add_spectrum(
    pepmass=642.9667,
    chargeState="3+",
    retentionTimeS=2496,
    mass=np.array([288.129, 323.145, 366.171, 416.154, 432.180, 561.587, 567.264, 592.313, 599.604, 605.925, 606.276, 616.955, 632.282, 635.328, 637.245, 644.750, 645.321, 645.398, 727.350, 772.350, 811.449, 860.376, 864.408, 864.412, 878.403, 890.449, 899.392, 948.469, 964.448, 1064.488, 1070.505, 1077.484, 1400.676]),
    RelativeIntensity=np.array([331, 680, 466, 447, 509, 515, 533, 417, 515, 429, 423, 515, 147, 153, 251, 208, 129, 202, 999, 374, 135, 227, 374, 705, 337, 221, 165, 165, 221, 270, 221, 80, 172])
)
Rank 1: IDHYTFTGGAHGYQGFR (likely, 70%); alternatively LDHYTFTGGAHGYQGFR (unlikely, 15%)
The I/L forms fit the peaks equally well.
Observed mass: 1925.878 Da
Assignments, assuming the first:
internal-GGAH	323.15
b3	366.17
internal-DHY	416.15
y11-NH3 2+	567.26
y6	727.35
y14-H2O 2+	772.35
y7	864.41
b7	878.40

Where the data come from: Species of origin: Flavobacterium johnsoniae. Conditions of this sample: medium: CYE medium. Proteolytic enzyme: trypsin. Instrument = timsTOF Pro.